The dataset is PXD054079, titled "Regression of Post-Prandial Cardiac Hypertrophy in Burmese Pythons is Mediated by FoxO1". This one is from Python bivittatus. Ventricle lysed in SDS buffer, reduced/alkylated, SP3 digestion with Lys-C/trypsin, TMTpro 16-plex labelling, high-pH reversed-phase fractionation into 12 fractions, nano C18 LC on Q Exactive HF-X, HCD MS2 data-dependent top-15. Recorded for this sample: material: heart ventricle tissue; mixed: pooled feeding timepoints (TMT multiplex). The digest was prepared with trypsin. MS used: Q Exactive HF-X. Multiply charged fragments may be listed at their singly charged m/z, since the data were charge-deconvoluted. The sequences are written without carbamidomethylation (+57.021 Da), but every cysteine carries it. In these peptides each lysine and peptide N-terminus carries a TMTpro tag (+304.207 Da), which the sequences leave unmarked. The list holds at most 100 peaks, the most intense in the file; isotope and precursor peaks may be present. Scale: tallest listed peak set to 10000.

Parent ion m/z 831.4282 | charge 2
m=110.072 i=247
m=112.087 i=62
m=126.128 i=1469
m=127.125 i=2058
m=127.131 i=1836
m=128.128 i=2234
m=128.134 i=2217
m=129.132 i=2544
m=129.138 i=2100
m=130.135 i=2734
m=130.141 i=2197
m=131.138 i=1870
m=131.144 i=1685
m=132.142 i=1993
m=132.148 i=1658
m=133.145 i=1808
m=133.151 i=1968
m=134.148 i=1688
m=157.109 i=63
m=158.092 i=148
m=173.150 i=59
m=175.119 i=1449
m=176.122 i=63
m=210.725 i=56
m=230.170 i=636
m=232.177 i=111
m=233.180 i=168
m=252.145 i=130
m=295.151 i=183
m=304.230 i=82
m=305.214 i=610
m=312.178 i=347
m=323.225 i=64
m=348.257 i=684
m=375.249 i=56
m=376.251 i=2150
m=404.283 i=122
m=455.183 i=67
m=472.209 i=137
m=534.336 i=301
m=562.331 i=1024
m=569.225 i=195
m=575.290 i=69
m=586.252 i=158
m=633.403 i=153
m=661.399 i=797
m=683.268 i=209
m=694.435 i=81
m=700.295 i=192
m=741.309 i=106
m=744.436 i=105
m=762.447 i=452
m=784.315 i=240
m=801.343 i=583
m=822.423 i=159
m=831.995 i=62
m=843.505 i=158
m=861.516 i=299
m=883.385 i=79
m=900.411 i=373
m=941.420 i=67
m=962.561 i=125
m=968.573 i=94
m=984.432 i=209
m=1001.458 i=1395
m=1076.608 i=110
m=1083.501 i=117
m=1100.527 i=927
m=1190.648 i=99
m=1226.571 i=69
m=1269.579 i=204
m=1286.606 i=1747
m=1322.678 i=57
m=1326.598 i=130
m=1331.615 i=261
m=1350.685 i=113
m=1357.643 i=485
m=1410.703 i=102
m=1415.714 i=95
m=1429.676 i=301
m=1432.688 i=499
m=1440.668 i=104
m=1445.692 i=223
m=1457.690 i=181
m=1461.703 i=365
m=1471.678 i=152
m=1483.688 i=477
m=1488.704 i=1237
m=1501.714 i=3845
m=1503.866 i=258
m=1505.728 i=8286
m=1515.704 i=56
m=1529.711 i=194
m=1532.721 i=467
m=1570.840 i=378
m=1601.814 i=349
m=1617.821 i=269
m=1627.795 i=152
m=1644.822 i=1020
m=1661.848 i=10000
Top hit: AWVTVTNNCHR
Conf.: 0.99
Modifications: only the fixed ones
Calculated mass: 1660.8428 Da
Precursor error: -0.6 ppm
Intensity explained: 73%
Backbone bonds with an ion: 10 of 10
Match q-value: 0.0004
Peak assignments: Imm-H = 110.072, Imm-R-NH3 = 112.087, reporter = 126.128, reporter = 127.125, reporter = 127.131, reporter = 128.128, reporter = 128.134, reporter = 129.132, reporter = 129.138, reporter = 130.135, reporter = 130.141, reporter = 131.138, reporter = 131.144, reporter = 132.142, reporter = 132.148, reporter = 133.145, reporter = 133.151, reporter = 134.148, y1-H2O = 157.109, y1-NH3 = 158.092, y1 = 175.119, y1+i = 176.122, y2-NH3 = 295.151, intact tag = 305.214, y2 = 312.178, a1 = 348.257, b1 = 376.251, y3-NH3 = 455.183, y3 = 472.209, a2 = 534.336, b2 = 562.331, y4-NH3 = 569.225, y4 = 586.252, a3 = 633.403, b3 = 661.399, y5-NH3 = 683.268, y5 = 700.295, b4-H2O = 744.436, b4 = 762.447, y6-NH3 = 784.315, y6 = 801.343, precursor-H2O²⁺ = 822.423, b5-H2O = 843.505, b5 = 861.516, y7-NH3 = 883.385, y7 = 900.411, b6 = 962.561, y8-NH3 = 984.432, y8 = 1001.458, b7 = 1076.608, y9-NH3 = 1083.501, y9 = 1100.527, b8 = 1190.648, y10-NH3 = 1269.579, y10 = 1286.606, a9 = 1322.678, b9 = 1350.685, precursor = 1661.848